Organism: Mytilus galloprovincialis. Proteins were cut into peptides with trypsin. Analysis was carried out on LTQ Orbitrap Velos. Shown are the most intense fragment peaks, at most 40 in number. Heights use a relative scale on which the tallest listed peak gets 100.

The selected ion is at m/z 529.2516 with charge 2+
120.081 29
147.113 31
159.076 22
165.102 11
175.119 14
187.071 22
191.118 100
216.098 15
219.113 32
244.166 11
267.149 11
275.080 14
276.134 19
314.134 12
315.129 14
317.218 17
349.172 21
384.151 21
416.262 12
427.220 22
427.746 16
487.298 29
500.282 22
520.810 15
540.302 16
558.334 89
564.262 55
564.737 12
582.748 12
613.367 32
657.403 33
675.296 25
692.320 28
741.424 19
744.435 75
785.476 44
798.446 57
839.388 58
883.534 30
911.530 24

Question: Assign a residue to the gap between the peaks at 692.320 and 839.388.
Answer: Observed 147.068, residue mass 147.068, matched to phenylalanine (F).

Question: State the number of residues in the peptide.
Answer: 9 residues long.

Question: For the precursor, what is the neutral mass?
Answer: Multiplying (m/z − 1.00728) by 2 gives a neutral mass of 1056.489 Da.

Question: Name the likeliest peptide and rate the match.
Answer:
1. AFFQSQSDK (prob. 0.99)

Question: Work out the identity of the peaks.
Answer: imm(F) (120.081) | y1 (147.113) | a2 (191.118) | b2 (219.113) | y3 (349.172) | y5 (564.262) | y6-17 (675.296) | y6 (692.320) | y7 (839.388)